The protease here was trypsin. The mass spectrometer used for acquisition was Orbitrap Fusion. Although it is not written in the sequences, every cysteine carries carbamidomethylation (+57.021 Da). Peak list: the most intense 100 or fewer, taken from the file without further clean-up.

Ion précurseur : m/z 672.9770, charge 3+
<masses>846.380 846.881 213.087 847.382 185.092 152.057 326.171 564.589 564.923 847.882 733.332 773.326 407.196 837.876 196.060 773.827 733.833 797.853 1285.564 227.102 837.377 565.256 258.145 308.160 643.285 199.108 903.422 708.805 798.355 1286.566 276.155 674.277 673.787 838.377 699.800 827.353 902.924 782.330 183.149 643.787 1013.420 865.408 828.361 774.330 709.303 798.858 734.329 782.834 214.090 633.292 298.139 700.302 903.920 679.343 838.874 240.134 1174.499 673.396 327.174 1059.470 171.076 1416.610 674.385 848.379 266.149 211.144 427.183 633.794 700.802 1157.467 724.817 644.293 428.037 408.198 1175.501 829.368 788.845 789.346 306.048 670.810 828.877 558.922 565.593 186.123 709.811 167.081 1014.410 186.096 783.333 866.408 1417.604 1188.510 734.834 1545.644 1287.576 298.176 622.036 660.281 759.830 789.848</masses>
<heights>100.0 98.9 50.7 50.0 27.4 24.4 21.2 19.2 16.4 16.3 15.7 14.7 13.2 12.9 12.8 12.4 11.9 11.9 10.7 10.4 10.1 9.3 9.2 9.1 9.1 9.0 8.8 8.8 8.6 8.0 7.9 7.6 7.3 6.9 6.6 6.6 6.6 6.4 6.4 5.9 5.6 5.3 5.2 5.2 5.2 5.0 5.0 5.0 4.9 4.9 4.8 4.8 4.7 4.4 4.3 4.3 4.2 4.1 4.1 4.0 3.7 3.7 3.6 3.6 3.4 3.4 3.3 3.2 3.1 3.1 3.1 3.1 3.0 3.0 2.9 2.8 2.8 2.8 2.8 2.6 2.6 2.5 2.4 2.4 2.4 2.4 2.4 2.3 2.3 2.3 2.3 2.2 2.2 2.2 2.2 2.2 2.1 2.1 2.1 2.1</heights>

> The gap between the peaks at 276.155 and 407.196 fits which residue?
The gap comes to 131.041. The residue that fits is methionine (M), residue mass 131.040.

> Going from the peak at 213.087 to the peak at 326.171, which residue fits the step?
Observed difference: 113.084. Matching residue: leucine or isoleucine (L/I). Residue mass: 113.084.

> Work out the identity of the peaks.
y15++ 846.380 | y15++ isotope 846.881 | b2 213.087 | y15++ 2nd isotope 847.382 | a2 185.092 | b3 326.171 | y15+++ 564.589 | y15+++ isotope 564.923 | y15++ 3rd isotope 847.882 | y13++ 733.332 | y3 407.196 | y15-H2O++ isotope 837.876 | y13++ isotope 733.833 | y14++ 797.853 | internal PE 227.102 | y15-H2O++ 837.377 | y15+++ 2nd isotope 565.256 | y2-H2O 258.145 | b3-H2O 308.160 | internal PE-CO 199.108 | y16++ isotope 903.422 | y14++ isotope 798.355 | y2 276.155 | y15-H2O++ 2nd isotope 838.377 | y16++ 902.924 | internal PL-CO 183.149 | y8 865.408 | y14++ 2nd isotope 798.858 | y13++ 2nd isotope 734.329 | b2 isotope 214.090 | y11++ 633.292 | internal PEA 298.139 | y16++ 2nd isotope 903.920 | y6 679.343 | y15-H2O++ 3rd isotope 838.874 | b3 isotope 327.174 | internal PL 211.144 | internal PEAE 427.183 | y11++ isotope 633.794 | y13-NH3++ 724.817 | y3 isotope 408.198 | y14-H2O++ 788.845 | y14-H2O++ isotope 789.346 | y15+++ 3rd isotope 565.593 | internal GK 186.123 | a2 isotope 186.096 | y8 isotope 866.408 | y13++ 3rd isotope 734.834 | a3 298.176 | y14-H2O++ 2nd isotope 789.848

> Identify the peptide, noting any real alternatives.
{"DPLPEAEERDGESGKMEK": "confident"}